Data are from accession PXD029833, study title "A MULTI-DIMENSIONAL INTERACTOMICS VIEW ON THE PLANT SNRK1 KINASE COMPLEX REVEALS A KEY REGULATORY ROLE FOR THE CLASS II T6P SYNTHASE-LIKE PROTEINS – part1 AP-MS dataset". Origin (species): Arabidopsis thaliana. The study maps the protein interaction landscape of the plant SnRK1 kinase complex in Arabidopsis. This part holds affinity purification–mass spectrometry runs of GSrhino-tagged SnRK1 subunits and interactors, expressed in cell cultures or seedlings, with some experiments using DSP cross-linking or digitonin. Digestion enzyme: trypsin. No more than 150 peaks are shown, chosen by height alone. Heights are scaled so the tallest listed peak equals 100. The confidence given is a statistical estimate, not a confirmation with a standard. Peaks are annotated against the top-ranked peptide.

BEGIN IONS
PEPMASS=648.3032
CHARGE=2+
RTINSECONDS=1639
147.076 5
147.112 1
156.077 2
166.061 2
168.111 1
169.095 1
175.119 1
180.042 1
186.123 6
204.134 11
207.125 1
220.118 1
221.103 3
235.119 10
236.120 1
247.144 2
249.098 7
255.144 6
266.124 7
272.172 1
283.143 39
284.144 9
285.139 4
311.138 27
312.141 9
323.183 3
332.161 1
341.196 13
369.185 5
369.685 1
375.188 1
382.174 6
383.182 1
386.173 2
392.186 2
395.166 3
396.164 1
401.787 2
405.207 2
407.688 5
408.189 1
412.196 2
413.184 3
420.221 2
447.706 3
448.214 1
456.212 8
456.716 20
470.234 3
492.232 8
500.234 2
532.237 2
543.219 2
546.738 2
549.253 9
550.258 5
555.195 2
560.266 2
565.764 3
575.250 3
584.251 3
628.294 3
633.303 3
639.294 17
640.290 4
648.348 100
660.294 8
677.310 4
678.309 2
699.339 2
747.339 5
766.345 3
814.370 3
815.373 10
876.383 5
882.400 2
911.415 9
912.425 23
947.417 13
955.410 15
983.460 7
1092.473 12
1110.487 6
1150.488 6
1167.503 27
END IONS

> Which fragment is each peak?
ion	m/z
y1+	147.112
y2+	204.134
y3+	341.196
y4+	470.234
y5+	633.303
y6+	747.339
y7+	876.383
y8+	947.417
y9+	1110.487
y10+	1167.503
y10++	584.251
b2+	186.123
b4+	420.221
b6++	332.161
b8+	955.410
b9+	1092.473
b9++	546.738
b10++	575.250
y3-H2O+	323.183
y10-NH3+	1150.488
b2-H2O+	168.111
b2-NH3+	169.095
b5-NH3+	532.237
precursor-H2O++	639.294

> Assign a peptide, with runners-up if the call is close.
* KGYAENYEHGK	99%

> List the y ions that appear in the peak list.
y1, y2, y3, y4, y5, y6, y7, y8, y9 and y10.

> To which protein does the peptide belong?
Protein FLX-like 1 (FLXL1, Q93V84), residues 215 to 225 (not unique: other genes encoding it, 2).

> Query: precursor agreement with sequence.
Computed m/z 648.3044, giving -1.8 ppm error.